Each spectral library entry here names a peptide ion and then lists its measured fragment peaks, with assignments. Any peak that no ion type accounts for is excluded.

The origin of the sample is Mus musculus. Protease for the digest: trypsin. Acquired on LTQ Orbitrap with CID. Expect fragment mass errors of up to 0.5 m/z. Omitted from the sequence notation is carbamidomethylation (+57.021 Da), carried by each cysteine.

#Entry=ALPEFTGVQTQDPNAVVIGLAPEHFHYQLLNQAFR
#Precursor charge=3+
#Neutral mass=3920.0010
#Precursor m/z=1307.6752
#            m/z          相対強度         帰属
1            1246.65      1000         y_33^3
2            1318.03      249          y_23^2
3            1490.11      248          y_26^2
4            1554.12      241          y_27^2
5            1682.63      193          y_30^2
6            1632.14      186          y_29^2
7            1375.60      139          y_24^2
8            900.62       131          y_14^2
9            1021.44      104          y_17^2
10           936.29       91           y_15^2
11           1603.65      90           y_28^2
12           1287.58      75           b_12
13           1800.07      72           y_14
14           815.49       67           b_8
15           1127.33      64           y_19^2
16           1800.95      64           y_14 13C
17           1077.90      57           y_18^2
18           1289.84      48           y_10
19           1172.70      35           b_11
20           797.55       25           b_8-H2O
21           1288.69      23           b_12 13C
22           1385.16      22           b_26^2
23           1768.03      22           b_17
END
Assignment confidence: 99%

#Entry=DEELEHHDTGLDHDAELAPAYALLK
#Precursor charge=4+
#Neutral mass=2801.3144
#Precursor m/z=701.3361
#            m/z          相対強度         帰属
1            653.17       1000         b_17^3
2            775.56       992          y_7
3            676.85       880          b_18^3
4            615.52       866          b_16^3
5            979.28       842          b_17^2
6            1014.74      761          b_18^2
7            776.57       469          y_7 13C
8            388.43       453          y_7^2
9            922.70       393          b_16^2
10           1005.67      118          b_8 or b_18-H2O^2
11           959.85       116          y_9
12           846.65       111          y_8
13           548.86       92           b_14^3
14           607.48       83           y_5
15           960.74       61           y_9 13C
16           822.61       59           b_14^2
END
Assignment confidence: 99%

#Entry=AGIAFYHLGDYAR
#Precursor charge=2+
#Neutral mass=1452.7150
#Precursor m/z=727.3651
#            m/z          相対強度         帰属
1            831.54       1000         y_7
2            694.44       834          y_6
3            994.54       800          y_8
4            581.33       625          y_5
5            606.96       611          y_10^2
6            995.57       519          y_8 13C
7            873.48       494          b_8
8            409.27       491          y_3
9            1045.64      476          b_10
10           571.40       449          y_9^2
11           1141.65      326          y_9
12           832.59       284          y_7 13C
13           691.94       261          y_12^2
14           874.56       253          b_8 13C
15           663.66       239          y_11^2
16           524.37       232          y_4
17           1142.69      176          y_9 13C
18           695.42       176          y_6 13C
19           1046.64      172          b_10 13C
20           623.42       167          b_6
21           582.36       163          y_5 13C
22           416.52       158          y_7^2
23           1212.65      142          y_10
24           497.97       135          y_8^2
25           432.42       112          a_5
END
Assignment confidence: 99%

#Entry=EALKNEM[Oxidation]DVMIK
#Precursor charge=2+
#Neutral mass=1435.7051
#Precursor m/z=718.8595
#            m/z          相対強度         帰属
1            709.82       1000         parent-H2O^2
2            995.63       112          y_8
3            490.33       107          y_4
4            947.47       83           b_8
5            618.83       67           y_10^2
6            654.41       54           y_11^2
7            605.40       47           y_5
8            1159.56      29           b_10-H2O
9            391.39       26           y_3
10           881.51       23           y_7
END
Assignment confidence: 99%